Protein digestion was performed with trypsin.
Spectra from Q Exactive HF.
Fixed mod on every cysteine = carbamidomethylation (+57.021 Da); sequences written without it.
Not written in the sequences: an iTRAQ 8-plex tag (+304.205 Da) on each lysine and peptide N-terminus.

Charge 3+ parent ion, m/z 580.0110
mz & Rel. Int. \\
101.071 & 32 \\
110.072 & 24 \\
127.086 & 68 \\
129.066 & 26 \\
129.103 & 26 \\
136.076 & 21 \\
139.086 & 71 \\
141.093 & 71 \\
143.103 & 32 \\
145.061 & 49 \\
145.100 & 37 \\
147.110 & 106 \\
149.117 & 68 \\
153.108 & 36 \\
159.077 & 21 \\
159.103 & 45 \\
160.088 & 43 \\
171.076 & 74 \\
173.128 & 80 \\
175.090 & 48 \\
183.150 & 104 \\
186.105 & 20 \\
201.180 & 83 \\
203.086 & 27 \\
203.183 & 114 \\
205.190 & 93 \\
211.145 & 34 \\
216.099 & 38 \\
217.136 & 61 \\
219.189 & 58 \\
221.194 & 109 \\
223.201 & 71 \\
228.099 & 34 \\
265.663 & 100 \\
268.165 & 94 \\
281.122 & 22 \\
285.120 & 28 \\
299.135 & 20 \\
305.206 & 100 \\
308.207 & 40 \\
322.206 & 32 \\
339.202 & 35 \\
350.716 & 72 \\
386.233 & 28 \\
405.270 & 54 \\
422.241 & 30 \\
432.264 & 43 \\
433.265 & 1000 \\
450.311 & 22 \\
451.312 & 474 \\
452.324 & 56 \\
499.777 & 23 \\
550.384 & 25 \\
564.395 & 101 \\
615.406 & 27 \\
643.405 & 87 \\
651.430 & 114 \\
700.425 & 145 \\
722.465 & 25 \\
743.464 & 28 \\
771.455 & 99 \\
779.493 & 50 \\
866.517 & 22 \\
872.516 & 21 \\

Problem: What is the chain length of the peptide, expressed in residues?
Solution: Number of residues: 12.

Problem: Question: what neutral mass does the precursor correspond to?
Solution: 1737.011 Da, from (m/z − 1.00728) × 3.

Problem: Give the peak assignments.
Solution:
433.265: b1
451.312: y1
700.425: b4
651.430: y3
564.395: y2
771.455: b5
268.165: int(PLG)
643.405: b3
405.270: a1
779.493: y5
145.061: int(SG)
339.202: int(PLGA)
101.071: Q immonium
743.464: a5
615.406: a3
129.066: int(GA)
722.465: y4
866.517: y6
872.516: b6
159.077: int(AS)

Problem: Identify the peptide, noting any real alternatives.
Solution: QPLGATSGASLK - firm

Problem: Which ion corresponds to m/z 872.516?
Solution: It is b6 at m/z 872.516: the first 6 residues (QPLGAT), charge 1+.